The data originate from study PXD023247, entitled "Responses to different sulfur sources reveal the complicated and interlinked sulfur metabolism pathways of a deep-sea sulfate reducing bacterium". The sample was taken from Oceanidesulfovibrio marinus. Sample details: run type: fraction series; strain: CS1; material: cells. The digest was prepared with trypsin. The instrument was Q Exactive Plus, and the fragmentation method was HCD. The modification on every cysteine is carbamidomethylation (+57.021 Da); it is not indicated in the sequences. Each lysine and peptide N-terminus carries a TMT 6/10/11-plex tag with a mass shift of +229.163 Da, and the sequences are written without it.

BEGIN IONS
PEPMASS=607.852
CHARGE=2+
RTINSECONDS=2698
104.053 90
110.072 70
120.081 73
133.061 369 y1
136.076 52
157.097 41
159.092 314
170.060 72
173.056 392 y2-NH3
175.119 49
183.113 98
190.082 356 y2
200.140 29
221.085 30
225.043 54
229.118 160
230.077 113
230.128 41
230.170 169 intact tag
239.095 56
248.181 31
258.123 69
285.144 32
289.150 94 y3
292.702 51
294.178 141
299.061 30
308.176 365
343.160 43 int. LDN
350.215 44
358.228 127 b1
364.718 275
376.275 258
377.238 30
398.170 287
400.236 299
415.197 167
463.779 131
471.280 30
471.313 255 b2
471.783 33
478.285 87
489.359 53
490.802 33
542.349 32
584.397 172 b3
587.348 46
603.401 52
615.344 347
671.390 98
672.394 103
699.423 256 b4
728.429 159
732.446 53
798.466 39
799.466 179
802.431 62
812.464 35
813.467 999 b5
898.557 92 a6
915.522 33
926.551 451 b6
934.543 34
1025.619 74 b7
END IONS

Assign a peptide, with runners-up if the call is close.
QILDNLVGN (very strong)

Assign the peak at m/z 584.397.
Ion b3 is the peak at m/z 584.397: the first 3 residues (QIL), charge 1+.

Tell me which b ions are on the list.
b1, b2, b3, b4, b5, b6 and b7.

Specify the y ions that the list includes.
y1, y2 and y3.